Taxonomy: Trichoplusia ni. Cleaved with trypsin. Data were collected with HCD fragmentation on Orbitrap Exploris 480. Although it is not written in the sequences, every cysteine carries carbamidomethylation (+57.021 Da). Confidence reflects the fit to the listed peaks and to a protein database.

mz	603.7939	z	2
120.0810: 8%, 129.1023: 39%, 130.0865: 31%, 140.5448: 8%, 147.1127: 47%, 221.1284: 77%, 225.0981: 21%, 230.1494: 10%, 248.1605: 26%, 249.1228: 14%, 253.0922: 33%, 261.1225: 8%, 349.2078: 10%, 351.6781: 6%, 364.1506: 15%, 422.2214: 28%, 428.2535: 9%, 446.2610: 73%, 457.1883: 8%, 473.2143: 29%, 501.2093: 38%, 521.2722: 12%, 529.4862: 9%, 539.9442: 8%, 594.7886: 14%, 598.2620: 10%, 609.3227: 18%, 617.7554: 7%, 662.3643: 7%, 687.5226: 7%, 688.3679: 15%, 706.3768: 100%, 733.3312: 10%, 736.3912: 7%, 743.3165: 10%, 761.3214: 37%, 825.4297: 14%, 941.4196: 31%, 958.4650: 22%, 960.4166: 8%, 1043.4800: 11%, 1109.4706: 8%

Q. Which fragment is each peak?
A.
* 147.1127 = y1+
* 248.1605 = y2+
* 349.2078 = y3+
* 446.2610 = y4+
* 609.3227 = y5+
* 706.3768 = y6+
* 422.2214 = y7++
* 958.4650 = y8+
* 249.1228 = b2+
* 364.1506 = b3+
* 501.2093 = b4+
* 598.2620 = b5+
* 761.3214 = b6+
* 129.1023 = y1-H2O+
* 130.0865 = y1-NH3+
* 230.1494 = y2-H2O+
* 428.2535 = y4-H2O+
* 688.3679 = y6-H2O+
* 825.4297 = y7-H2O+
* 743.3165 = b6-H2O+
* 941.4196 = b8-H2O+
* 221.1284 = a2+
* 473.2143 = a4+
* 733.3312 = a6+
* 594.7886 = parent-H2O++
* 225.0981 = DH-CO internal
* 253.0922 = DH internal
* 261.1225 = PY internal
* 120.0810 = imm. F

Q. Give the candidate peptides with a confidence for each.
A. TFDHPYPTTK (secure, 99%)